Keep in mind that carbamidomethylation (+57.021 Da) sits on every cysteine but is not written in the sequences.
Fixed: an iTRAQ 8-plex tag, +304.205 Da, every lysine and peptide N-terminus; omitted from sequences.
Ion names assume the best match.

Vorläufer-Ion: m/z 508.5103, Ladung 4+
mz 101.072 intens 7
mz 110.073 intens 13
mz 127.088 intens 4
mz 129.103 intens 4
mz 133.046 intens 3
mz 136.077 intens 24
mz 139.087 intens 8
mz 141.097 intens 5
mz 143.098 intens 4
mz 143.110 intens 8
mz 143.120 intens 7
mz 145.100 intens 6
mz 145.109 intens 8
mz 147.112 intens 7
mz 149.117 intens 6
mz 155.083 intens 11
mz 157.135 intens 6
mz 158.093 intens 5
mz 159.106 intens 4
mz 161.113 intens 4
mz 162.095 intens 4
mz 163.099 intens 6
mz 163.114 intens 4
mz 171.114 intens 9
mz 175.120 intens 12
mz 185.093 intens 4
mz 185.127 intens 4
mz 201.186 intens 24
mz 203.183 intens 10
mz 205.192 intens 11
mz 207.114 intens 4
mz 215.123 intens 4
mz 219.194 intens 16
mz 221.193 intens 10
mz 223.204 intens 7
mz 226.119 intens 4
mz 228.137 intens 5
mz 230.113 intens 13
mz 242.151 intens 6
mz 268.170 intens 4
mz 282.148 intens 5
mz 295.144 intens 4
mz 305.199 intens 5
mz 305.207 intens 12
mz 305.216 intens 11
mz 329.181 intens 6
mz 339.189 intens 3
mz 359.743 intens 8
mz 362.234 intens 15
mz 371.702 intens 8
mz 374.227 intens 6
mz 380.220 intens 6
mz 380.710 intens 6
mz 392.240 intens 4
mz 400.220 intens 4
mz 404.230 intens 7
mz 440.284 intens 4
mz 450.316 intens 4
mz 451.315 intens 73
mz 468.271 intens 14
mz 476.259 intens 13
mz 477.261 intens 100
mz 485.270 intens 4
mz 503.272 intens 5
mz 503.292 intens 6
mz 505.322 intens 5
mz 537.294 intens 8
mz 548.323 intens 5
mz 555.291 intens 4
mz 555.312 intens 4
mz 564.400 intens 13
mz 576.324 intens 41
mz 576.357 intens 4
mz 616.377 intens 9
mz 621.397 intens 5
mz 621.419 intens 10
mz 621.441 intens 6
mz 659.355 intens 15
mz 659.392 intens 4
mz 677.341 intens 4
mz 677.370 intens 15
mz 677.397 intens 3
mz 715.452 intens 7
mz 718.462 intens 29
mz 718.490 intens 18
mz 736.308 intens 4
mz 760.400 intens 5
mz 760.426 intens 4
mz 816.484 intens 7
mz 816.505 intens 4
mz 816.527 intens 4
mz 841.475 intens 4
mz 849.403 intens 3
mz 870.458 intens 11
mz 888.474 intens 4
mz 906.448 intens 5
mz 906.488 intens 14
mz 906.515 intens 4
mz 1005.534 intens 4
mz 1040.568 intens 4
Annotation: 175.120 is y1, 404.230 is y3, 503.292 is y4, 616.377 is y5, 715.452 is y6, 816.484 is y7, 468.271 is b1, 555.312 is b2, 158.093 is y1-NH3, 537.294 is b2-H2O, 440.284 is a1, 101.072 is imm(Q), 110.073 is imm(H), 136.077 is imm(Y)
Best match: YSFCTDHTVLVQTR, 90%
Mods: only the fixed ones; Formula: C82[13C]7H139N24[15N]O27S; Theoretical neutral mass: 2030.0198 Da; Bonds covered: 8 of 13; Protein's organism: Felis catus; Stretches of unproven order: F3-H7, Q12-T13

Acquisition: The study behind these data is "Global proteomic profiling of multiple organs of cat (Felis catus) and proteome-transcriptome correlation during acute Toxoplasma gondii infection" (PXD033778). The sample under study is from Felis catus. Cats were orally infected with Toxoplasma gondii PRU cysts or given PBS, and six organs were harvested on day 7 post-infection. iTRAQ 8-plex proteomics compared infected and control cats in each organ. The digestion used trypsin. Spectra from TripleTOF 5600.